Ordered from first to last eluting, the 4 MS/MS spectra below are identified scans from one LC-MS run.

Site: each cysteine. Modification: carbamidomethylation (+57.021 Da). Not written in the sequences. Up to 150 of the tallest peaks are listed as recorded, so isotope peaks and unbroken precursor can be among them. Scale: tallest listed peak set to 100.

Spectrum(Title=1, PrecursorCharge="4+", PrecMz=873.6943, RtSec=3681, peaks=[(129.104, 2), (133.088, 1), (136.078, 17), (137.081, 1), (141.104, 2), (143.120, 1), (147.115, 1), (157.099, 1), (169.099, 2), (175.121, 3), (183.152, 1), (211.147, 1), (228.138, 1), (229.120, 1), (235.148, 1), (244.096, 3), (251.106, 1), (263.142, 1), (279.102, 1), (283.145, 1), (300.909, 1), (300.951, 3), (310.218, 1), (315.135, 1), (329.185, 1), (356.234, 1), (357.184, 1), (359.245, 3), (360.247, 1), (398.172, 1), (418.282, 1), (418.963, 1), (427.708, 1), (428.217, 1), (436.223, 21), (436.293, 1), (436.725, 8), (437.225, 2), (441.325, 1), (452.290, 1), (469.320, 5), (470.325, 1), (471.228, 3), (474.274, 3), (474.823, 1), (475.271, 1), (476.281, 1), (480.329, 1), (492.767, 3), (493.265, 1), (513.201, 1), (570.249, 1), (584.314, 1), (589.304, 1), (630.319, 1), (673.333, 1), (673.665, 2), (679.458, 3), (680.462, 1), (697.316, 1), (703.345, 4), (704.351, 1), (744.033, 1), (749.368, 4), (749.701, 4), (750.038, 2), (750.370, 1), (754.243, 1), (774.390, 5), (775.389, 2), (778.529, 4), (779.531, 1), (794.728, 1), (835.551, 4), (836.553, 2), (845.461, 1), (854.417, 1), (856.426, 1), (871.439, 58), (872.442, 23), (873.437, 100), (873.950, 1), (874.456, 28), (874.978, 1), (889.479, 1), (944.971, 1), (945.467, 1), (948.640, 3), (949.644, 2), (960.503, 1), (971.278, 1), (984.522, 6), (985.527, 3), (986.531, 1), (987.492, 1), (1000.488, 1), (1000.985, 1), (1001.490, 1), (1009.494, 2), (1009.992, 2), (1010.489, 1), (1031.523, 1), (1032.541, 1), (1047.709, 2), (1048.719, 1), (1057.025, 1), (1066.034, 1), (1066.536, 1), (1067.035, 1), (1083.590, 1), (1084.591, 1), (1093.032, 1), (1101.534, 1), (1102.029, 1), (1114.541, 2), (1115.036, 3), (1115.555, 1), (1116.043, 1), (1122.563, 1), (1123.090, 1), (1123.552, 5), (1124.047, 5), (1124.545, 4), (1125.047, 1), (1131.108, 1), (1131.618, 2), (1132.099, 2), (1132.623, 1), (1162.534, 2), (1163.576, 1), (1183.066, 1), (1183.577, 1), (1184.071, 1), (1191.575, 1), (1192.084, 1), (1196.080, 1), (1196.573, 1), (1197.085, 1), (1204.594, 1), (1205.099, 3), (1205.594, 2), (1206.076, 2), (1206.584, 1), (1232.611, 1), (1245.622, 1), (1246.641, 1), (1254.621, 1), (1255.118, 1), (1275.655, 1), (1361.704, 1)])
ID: KLNIPIVGIVDTNCDPDEIDYVIPANDDAIR with an aluminium ion in place of three protons (+23.958 Da); the site is not settled (90%)
From protein: Small ribosomal subunit protein uS2 (rpsB, A0A1D2K665)
Residues: 178-208
What each peak is:
- 175.121: y1
- 359.245: y3
- 474.274: y4
- 589.304: y5
- 703.345: y6
- 774.390: y7
- 871.439: y8
- 436.223: y8^2
- 984.522: y9
- 492.767: y9^2
- 1083.590: y10
- 1361.704: y12
- 356.234: b3
- 469.320: b4
- 679.458: b6
- 778.529: b7
- 835.551: b8
- 418.282: b8^2
- 948.640: b9
- 474.823: b9^2
- 1047.709: b10
- 944.971: b17^2
- 1009.494: b18^2
- 1066.034: b19^2
- 1123.552: b20^2
- 1254.621: b22^2
- 854.417: y8-NH3
- 427.708: y8-NH3^2
- 452.290: b4-NH3
- 1000.488: b18-H2O^2
- 1000.985: b18-NH3^2
- 1057.025: b19-H2O^2
- 1114.541: b20-H2O^2
- 1196.080: b21-H2O^2
- 1245.622: b22-H2O^2
- 441.325: a4
- 129.104: int(VG-CO)
- 141.104: int(PA-CO)
- 157.099: int(VG)
- 169.099: int(PA)
- 183.152: int(IP-CO)
- 211.147: int(IP)
- 228.138: int(LN)
- 229.120: int(ID)
- 235.148: int(YV-CO)
- 251.106: int(DY-CO)
- 263.142: int(YV)
- 279.102: int(DY)
- 283.145: int(PAN)
- 310.218: int(PIV)
- 398.172: int(PAND)
- 480.329: int(PIVGI)
- 513.201: int(PANDD)
- 570.249: int(PDEID)
- 136.078: Imm-Y
- 137.081: Imm-Y 13C
- 360.247: y3 13C
- 436.725: y8^2 13C
- 437.225: y8^2 13C2
- 470.325: b4 13C
- 493.265: y9^2 13C
- 680.462: b6 13C
- 704.351: y6 13C
- 775.389: y7 13C
- 779.531: b7 13C
- 836.553: b8 13C
- 872.442: y8 13C
- 945.467: b17^2 13C
- 949.644: b9 13C
- 985.527: y9 13C
- 986.531: y9 13C2
- 1001.490: b18-NH3^2 13C
- 1009.992: b18^2 13C
- 1010.489: b18^2 13C2
- 1048.719: b10 13C
- 1066.536: b19^2 13C
- 1067.035: b19^2 13C2
- 1084.591: y10 13C
- 1115.036: b20-H2O^2 13C
- 1124.047: b20^2 13C
- 1124.545: b20^2 13C2
- 1125.047: b20^2 13C3
- 1196.573: b21-H2O^2 13C
- 1197.085: b21-H2O^2 13C2
- 1255.118: b22^2 13C

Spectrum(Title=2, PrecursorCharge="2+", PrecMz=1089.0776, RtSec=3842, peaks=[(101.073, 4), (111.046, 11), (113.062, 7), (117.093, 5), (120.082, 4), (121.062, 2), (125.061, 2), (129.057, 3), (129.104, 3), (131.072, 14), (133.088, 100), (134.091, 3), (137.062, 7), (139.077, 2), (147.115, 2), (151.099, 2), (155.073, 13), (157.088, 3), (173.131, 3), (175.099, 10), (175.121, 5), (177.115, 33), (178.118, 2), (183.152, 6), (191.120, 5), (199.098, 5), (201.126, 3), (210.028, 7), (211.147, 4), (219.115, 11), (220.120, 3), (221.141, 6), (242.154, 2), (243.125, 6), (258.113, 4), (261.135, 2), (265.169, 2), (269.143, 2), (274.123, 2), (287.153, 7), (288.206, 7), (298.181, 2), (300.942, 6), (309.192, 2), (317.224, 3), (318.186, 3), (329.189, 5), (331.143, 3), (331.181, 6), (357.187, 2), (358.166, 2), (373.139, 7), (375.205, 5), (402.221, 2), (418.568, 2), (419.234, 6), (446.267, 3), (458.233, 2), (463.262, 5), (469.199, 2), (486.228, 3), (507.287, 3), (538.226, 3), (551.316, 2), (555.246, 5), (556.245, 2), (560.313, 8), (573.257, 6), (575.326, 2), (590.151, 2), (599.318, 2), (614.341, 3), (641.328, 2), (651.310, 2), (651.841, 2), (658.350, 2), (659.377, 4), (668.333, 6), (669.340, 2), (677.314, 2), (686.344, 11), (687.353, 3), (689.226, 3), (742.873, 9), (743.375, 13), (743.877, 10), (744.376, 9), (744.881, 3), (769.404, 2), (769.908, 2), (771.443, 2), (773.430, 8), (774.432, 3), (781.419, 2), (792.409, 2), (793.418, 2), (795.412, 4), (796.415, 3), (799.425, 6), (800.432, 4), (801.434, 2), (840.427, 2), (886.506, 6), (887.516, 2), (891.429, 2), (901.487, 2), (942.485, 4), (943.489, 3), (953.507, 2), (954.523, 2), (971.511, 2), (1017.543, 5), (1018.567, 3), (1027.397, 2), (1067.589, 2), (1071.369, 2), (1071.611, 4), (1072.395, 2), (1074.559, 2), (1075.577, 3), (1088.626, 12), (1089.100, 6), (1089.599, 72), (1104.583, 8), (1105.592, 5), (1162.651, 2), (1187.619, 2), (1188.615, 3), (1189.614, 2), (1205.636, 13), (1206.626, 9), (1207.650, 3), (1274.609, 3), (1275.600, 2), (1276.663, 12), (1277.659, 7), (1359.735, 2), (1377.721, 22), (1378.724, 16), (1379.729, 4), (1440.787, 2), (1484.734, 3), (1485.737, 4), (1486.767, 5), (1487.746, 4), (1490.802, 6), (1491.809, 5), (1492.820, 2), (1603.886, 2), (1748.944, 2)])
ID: SLQEDLITATSMLNVNEGLK selected as M+1 (99%)
Modified residues: none
From protein: Uncharacterized protein (CNY62_05365, A0A1D2LNG6)
Residues: 110-129
What each peak is:
- 147.115: y1
- 317.224: y3
- 446.267: y4
- 560.313: y5
- 659.377: y6
- 773.430: y7
- 886.506: y8
- 1017.543: y9
- 1104.583: y10
- 1205.636: y11
- 1276.663: y12
- 1377.721: y13
- 1490.802: y14
- 1603.886: y15
- 201.126: b2
- 329.189: b3
- 458.233: b4
- 573.257: b5
- 686.344: b6
- 799.425: b7
- 971.511: b9
- 129.104: y1-H2O
- 1187.619: y11-H2O
- 1188.615: y11-NH3
- 1359.735: y13-H2O
- 555.246: b5-H2O
- 668.333: b6-H2O
- 781.419: b7-H2O
- 953.507: b9-H2O
- 173.131: a2
- 658.350: a6
- 358.166: int(EDL)
- 373.139: int(QED)
- 486.228: int(LQED)
- 101.073: Imm-Q
- 556.245: b5-H2O 13C
- 669.340: b6-H2O 13C
- 687.353: b6 13C
- 774.432: y7 13C
- 800.432: b7 13C
- 801.434: b7 13C2
- 887.516: y8 13C
- 1105.592: y10 13C
- 1189.614: y11-NH3 13C
- 1277.659: y12 13C
- 1378.724: y13 13C
- 1379.729: y13 13C2
- 1491.809: y14 13C
- 1492.820: y14 13C2

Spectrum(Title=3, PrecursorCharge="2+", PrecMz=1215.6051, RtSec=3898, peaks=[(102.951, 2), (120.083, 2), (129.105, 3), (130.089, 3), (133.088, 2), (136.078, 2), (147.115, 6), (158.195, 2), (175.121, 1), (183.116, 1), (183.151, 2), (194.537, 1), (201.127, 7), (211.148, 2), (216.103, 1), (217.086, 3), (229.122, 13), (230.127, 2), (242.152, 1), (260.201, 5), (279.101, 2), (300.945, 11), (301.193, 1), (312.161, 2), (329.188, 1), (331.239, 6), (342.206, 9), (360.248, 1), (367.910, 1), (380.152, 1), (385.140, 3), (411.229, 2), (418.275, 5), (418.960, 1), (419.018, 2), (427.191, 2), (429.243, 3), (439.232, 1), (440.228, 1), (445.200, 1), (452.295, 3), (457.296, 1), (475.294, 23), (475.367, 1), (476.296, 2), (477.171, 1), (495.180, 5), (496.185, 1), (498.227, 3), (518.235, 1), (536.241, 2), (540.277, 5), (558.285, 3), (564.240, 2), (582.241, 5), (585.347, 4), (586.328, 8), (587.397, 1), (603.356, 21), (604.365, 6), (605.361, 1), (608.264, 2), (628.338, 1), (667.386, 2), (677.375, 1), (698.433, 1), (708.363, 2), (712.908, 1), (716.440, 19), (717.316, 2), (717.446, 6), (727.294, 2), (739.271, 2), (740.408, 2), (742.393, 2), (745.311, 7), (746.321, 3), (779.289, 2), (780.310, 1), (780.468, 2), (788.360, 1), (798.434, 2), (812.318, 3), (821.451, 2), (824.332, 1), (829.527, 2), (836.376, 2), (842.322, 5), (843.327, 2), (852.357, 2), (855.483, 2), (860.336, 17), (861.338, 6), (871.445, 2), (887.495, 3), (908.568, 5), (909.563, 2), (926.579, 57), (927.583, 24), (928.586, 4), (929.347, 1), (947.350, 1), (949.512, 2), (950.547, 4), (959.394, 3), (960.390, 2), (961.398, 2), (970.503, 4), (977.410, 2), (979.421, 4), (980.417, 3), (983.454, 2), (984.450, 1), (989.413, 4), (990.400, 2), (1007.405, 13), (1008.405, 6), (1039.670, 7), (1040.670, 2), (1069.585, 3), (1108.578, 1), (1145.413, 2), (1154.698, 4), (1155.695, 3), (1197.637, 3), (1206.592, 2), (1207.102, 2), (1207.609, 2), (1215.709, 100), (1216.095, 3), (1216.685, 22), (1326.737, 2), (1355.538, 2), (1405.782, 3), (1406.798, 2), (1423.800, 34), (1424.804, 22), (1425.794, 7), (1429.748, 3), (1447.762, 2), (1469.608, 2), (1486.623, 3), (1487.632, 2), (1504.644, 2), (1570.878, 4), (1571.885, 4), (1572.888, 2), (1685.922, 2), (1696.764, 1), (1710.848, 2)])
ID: DLLSEYDFPGDDIPIIQGSALK with an aluminium ion in place of three protons (+23.958 Da) (unlocalised) (90%)
From protein: Elongation factor Tu (tuf, A0A1D2KGU1)
Residues: 156-177
What each peak is:
- 147.115: y1
- 260.201: y2
- 331.239: y3
- 418.275: y4
- 475.294: y5
- 603.356: y6
- 716.440: y7
- 829.527: y8
- 926.579: y9
- 1039.670: y10
- 1154.698: y11
- 1326.737: y13
- 1423.800: y14
- 1570.878: y15
- 229.122: b2
- 342.206: b3
- 429.243: b4
- 582.241: b5
- 745.311: b6
- 860.336: b7
- 1007.405: b8
- 1504.644: b13
- 129.105: y1-H2O
- 130.089: y1-NH3
- 585.347: y6-H2O
- 586.328: y6-NH3
- 698.433: y7-H2O
- 908.568: y9-H2O
- 1405.782: y14-H2O
- 411.229: b4-H2O
- 564.240: b5-H2O
- 727.294: b6-H2O
- 842.322: b7-H2O
- 1486.623: b13-H2O
- 1696.764: b15-H2O
- 201.127: a2
- 717.316: a6
- 1206.592: prec-H2O^2
- 183.151: int(IP-CO)
- 211.148: int(IP)
- 216.103: int(GSA)
- 242.152: int(IQ)
- 279.101: int(YD)
- 329.188: int(GSAL)
- 385.140: int(PGDD)
- 452.295: int(PIIQ)
- 498.227: int(PGDDI)
- 120.083: Imm-F
- 136.078: Imm-Y
- 230.127: b2 13C
- 476.296: y5 13C
- 604.365: y6 13C
- 717.446: y7 13C
- 746.321: b6 13C
- 843.327: b7-H2O 13C
- 861.338: b7 13C
- 927.583: y9 13C
- 928.586: y9 13C2
- 1008.405: b8 13C
- 1040.670: y10 13C
- 1155.695: y11 13C
- 1207.102: prec-H2O^2 13C
- 1207.609: prec-H2O^2 13C2
- 1424.804: y14 13C
- 1487.632: b13-H2O 13C
- 1571.885: y15 13C
- 1572.888: y15 13C2

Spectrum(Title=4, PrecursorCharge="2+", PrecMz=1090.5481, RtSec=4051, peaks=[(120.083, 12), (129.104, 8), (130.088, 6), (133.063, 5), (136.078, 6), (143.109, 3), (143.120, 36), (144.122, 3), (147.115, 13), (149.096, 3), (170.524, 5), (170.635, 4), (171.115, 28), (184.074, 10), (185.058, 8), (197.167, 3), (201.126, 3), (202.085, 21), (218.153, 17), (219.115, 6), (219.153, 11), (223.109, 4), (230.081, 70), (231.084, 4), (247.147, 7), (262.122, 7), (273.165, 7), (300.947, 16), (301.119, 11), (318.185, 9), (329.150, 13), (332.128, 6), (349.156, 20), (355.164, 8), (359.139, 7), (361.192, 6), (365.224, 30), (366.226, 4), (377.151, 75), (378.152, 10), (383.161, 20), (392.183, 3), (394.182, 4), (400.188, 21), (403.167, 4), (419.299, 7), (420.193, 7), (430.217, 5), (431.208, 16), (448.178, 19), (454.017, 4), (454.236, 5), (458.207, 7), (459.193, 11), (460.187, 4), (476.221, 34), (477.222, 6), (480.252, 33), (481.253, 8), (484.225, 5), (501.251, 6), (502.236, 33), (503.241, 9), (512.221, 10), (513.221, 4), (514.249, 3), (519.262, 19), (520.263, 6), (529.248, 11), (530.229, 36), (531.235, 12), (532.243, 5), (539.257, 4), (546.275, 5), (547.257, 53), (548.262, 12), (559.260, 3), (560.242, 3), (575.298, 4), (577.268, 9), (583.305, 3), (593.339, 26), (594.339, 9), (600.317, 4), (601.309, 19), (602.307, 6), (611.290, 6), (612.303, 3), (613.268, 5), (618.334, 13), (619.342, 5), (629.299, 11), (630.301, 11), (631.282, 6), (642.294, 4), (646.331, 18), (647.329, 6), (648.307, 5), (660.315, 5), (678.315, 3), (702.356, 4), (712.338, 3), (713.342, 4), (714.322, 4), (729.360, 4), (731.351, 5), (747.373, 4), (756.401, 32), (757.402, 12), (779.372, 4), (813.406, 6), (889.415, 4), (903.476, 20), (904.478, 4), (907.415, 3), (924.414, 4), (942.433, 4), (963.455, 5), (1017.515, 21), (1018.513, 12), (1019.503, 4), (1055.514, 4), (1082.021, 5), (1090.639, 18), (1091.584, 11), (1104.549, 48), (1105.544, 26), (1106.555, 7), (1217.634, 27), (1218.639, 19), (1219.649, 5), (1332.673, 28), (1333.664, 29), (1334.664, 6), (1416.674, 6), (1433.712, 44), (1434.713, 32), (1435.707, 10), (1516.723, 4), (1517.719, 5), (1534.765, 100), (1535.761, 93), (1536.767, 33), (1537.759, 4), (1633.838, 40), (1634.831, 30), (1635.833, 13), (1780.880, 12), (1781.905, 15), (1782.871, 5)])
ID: AVN(+0.98)NFVTTDLSNFYLDFAK (85%); alternatively AVNN(+0.98)FVTTDLSNFYLDFAK (10%)
These differ only in where the modification sits.
Modified residues: deamidation on N3
Precursor mass error: +15.7 ppm
From protein: Isoleucine--tRNA ligase (ileS, A0A1D2JR27)
Residues: 705-723
What each peak is, taking the likeliest candidate:
- 147.115: y1
- 218.153: y2
- 365.224: y3
- 480.252: y4
- 593.339: y5
- 756.401: y6
- 903.476: y7
- 1017.515: y8
- 1104.549: y9
- 1217.634: y10
- 1332.673: y11
- 1433.712: y12
- 1534.765: y13
- 1633.838: y14
- 171.115: b2
- 400.188: b4
- 547.257: b5
- 646.331: b6
- 747.373: b7
- 963.455: b9
- 129.104: y1-H2O
- 130.088: y1-NH3
- 201.126: y2-NH3
- 600.317: y10-H2O^2
- 1416.674: y12-NH3
- 1517.719: y13-NH3
- 383.161: b4-NH3
- 529.248: b5-H2O
- 530.229: b5-NH3
- 629.299: b6-NH3
- 729.360: b7-H2O
- 143.120: a2
- 519.262: a5
- 618.334: a6
- 1082.021: prec-NH3^2
- 184.074: int(SN-H2O)
- 202.085: int(SN)
- 219.115: int(FA)
- 219.153: int(FV-CO)
- 230.081: int(N(+0.98)N)
- 247.147: int(FV)
- 262.122: int(NF)
- 329.150: int(VN(+0.98)N)
- 349.156: int(SNF)
- 361.192: int(NFV)
- 377.151: int(N(+0.98)NF)
- 476.221: int(VN(+0.98)NF)
- 512.221: int(SNFY)
- 539.257: int(FYLD)
- 120.083: Imm-F
- 136.078: Imm-Y
- 144.122: a2 13C
- 231.084: int(N(+0.98)N) 13C
- 366.226: y3 13C
- 378.152: int(N(+0.98)NF) 13C
- 477.222: int(VN(+0.98)NF) 13C
- 481.253: y4 13C
- 513.221: int(SNFY) 13C
- 520.263: a5 13C
- 531.235: b5-NH3 13C
- 532.243: b5-NH3 13C2
- 548.262: b5 13C
- 594.339: y5 13C
- 619.342: a6 13C
- 647.329: b6 13C
- 757.402: y6 13C
- 904.478: y7 13C
- 1018.513: y8 13C
- 1105.544: y9 13C
- 1106.555: y9 13C2
- 1218.639: y10 13C
- 1219.649: y10 13C2
- 1434.713: y12 13C
- 1435.707: y12 13C2
- 1535.761: y13 13C
- 1536.767: y13 13C2
- 1537.759: y13 13C3
- 1634.831: y14 13C
- 1635.833: y14 13C2

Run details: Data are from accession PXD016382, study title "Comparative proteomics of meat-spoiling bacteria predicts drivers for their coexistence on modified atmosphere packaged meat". Sample conditions: material: bacterial cells; medium: meat simulation medium; time: exponential growth phase. The digesting enzyme was trypsin. Instrument: Q Exactive HF-X (fragmentation by HCD).